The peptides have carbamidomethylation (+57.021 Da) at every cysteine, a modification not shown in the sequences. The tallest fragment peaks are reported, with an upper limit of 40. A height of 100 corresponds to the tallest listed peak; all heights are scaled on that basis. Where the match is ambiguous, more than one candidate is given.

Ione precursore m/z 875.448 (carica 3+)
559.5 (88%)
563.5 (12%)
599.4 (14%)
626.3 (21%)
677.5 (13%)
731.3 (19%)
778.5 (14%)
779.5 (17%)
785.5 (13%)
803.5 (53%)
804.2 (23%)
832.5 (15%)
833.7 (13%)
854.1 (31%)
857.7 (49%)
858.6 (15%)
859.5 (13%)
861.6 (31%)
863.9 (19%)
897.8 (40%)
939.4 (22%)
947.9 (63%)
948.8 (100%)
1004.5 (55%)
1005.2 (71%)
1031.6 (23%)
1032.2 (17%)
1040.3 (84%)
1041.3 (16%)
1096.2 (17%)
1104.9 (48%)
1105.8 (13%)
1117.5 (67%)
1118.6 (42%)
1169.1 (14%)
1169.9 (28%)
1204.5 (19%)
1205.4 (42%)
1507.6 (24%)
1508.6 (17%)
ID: SEAEEAITSFNGHK[Label:13C(6)]PPGSSEPITVK[Label:13C(6)]
Assignment confidence: 99%
Elemental formula: C101[13C]12H178N30O41 | Calculated mass: 2623.3168 Da | Matched intensity: 51% | Bond coverage: 12 of 24 | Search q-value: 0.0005 | Protein match: ELAV-like protein 1 (Elavl1, P70372) | Residues: 158-182
Peaks accounted for:
m/z 559.5: y11^2+
m/z 563.5: y5
m/z 626.3: y12^2+
m/z 779.5: y7
m/z 854.1: y16^2+
m/z 897.8: y17^2+
m/z 947.9: y18^2+
m/z 1004.5: y19^2+
m/z 1031.6: b20^2+
m/z 1040.3: y20^2+
m/z 1104.9: y21^2+
m/z 1117.5: y11
m/z 1118.6: y11 iso1
m/z 1169.1: y22^2+
m/z 1204.5: y23^2+
m/z 1507.6: b14
m/z 1508.6: b14 iso1

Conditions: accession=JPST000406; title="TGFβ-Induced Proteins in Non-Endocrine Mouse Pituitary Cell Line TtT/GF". Derived from Mus musculus. The protein sample was treated with trypsin for digestion. The instrument used was LTQ Orbitrap. Fragment masses are of low resolution, good to about 0.5 m/z.